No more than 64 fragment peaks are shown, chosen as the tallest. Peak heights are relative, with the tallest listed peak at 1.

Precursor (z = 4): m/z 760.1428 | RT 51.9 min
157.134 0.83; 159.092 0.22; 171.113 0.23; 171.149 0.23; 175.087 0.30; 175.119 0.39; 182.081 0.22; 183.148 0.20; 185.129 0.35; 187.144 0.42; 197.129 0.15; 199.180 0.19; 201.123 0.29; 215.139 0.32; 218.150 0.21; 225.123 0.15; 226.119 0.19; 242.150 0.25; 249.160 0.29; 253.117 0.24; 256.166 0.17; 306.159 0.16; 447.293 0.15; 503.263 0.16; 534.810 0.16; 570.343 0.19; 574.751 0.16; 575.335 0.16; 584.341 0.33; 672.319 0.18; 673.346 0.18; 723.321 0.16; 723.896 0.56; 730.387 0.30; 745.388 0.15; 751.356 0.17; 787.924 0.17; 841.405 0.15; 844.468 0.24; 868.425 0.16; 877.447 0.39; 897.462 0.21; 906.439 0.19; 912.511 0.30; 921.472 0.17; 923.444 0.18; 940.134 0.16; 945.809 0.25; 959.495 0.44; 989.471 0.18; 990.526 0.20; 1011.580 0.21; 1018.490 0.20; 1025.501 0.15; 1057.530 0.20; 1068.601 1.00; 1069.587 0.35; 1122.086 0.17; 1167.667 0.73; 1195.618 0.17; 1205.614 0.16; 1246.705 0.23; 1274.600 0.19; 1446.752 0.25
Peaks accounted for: a2+ (157.134) | b2+ (185.129) | y2-NH3+ (201.123) | y2+ (218.150) | y4+ (447.293) | y13++ (723.896) | y14++ (787.924) | y15++ (844.468) | b8+ (906.439) | y17++ (959.495) | y20-NH3++ (1122.086) | y11+ (1246.705)
Suggested sequence: ALQEAHQQTLDDLQAEEDKVNTLTKAK (high)
Molecular formula: C128H213N37O48
Precursor error: +1.9 ppm
Explained intensity: 23%
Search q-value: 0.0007

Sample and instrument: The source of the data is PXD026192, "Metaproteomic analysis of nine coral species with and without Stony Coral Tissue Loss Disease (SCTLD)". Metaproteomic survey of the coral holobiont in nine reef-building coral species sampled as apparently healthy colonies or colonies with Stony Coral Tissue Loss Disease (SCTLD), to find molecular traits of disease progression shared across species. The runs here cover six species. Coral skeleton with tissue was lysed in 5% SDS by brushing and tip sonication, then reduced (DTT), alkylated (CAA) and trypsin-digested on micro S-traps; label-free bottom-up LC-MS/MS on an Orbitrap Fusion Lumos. Sample details: organism: Pseudodiploria strigosa; material: coral nubbin (tissue with skeleton). Protein digestion was performed with trypsin. Analysis was carried out on Orbitrap Fusion Lumos.